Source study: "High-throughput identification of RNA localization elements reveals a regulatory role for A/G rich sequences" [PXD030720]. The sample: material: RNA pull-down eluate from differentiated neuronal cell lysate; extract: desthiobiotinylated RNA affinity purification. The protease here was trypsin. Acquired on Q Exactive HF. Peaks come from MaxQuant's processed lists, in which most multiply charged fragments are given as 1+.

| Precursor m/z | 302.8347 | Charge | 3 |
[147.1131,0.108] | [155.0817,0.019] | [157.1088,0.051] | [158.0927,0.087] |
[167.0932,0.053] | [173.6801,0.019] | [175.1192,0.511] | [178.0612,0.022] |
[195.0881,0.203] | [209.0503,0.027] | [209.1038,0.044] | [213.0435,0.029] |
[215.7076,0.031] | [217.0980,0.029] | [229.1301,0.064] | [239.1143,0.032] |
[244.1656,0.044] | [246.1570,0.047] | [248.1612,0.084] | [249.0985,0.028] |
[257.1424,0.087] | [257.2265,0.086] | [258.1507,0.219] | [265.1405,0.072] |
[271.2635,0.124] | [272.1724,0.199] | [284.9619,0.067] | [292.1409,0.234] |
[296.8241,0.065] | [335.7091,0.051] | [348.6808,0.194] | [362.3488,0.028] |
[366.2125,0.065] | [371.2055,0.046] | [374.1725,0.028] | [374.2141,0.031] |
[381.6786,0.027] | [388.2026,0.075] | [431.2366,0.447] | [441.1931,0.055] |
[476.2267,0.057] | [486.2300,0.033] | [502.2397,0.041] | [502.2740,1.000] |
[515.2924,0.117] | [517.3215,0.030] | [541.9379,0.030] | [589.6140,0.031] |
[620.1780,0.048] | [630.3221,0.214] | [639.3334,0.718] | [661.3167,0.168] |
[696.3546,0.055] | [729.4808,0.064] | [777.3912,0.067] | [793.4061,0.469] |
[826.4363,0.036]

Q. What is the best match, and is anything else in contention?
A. LPGHAGGAAR
Match confidence: secure, 99%

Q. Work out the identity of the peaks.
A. 155.0817 -> int PG, 157.1088 -> y1-H2O, 158.0927 -> y1-NH3, 167.0932 -> int GH-CO, 175.1192 -> y1, 195.0881 -> int GH, 209.1038 -> int HA, 229.1301 -> y2-NH3, 246.1570 -> y2, 265.1405 -> y9 3+, 292.1409 -> int PGH, 348.6808 -> y8 2+, 374.2141 -> y4, 431.2366 -> y5, 502.2740 -> y6, 639.3334 -> y7, 696.3546 -> y8, 793.4061 -> y9